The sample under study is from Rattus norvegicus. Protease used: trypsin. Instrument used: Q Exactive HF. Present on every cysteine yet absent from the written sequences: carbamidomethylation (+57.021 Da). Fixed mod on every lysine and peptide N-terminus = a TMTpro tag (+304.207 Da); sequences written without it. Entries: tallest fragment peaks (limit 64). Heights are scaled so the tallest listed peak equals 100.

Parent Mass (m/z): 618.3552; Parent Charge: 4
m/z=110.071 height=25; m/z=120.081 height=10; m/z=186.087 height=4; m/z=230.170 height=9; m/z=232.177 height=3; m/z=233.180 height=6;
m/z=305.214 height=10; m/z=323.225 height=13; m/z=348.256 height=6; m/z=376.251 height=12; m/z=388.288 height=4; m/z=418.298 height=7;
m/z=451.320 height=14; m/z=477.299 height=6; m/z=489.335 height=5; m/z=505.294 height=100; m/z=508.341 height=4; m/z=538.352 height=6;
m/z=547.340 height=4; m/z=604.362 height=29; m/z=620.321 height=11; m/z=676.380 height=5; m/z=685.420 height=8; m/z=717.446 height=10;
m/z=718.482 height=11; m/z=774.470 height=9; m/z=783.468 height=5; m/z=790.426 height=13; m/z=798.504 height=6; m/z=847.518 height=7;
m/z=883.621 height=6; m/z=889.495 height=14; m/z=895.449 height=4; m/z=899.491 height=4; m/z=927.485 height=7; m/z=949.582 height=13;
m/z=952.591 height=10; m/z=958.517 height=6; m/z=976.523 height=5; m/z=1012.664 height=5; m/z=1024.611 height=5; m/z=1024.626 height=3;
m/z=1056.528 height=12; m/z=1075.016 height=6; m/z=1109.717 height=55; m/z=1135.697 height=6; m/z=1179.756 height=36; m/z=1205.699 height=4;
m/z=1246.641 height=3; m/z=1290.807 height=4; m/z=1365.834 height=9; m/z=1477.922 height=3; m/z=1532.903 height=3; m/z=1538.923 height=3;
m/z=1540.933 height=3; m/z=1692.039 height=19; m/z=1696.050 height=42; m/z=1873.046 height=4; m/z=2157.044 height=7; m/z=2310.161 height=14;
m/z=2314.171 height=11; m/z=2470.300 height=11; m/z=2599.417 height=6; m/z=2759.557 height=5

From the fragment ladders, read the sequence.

Neutral mass 2469.392 Da (precursor m/z 618.3552, 4+).

The y ions, taken from the C-terminus, build up from water plus a proton (19.018):
y1 451.320: +432.302 = K(+304.21)
y2 883.621: +432.301 = K(+304.21)
y3 1012.664: +129.043 = E
y4 1109.717: +97.053 = P
y? 1365.834: +256.117 = maybe Q + Q
Gap from the last y ion to MH+: 1104.56 = a stretch of undetermined residues

b ladder, starting at 1.007 for a proton, read from the N-terminus:
b1 418.298: +417.291 = L/I with the terminal +304.21
b2 489.335: +71.037 = A
b3 604.362: +115.027 = D
b4 717.446: +113.084 = L/I
b5 774.470: +57.024 = G
b6 889.495: +115.025 = D
b7 976.523: +87.028 = S

Joining the ladders at b 976.523 and y 1365.834: 129.05 = E

Result: LADLGDSE<256.117>PEKK, incomplete where a mass is shown. I and L are not distinguished.

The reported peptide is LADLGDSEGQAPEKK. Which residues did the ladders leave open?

GQA accounts for the 256.117 gap (calc. 256.117).
Total: 2469.390 Da calculated, 2469.392 Da from the precursor.

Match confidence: 0.99
Fragment assignments:
| m/z | ion |
|---|---|
| 305.214 | intact tag |
| 418.298 | b1 |
| 451.320 | y1 |
| 489.335 | b2 |
| 604.362 | b3 |
| 717.446 | b4 |
| 774.470 | b5 |
| 883.621 | y2 |
| 889.495 | b6 |
| 958.517 | b7-H2O |
| 976.523 | b7 |
| 1012.664 | y3 |
| 1109.717 | y4 |
| 1290.807 | y6-H2O |
| 1365.834 | y7 |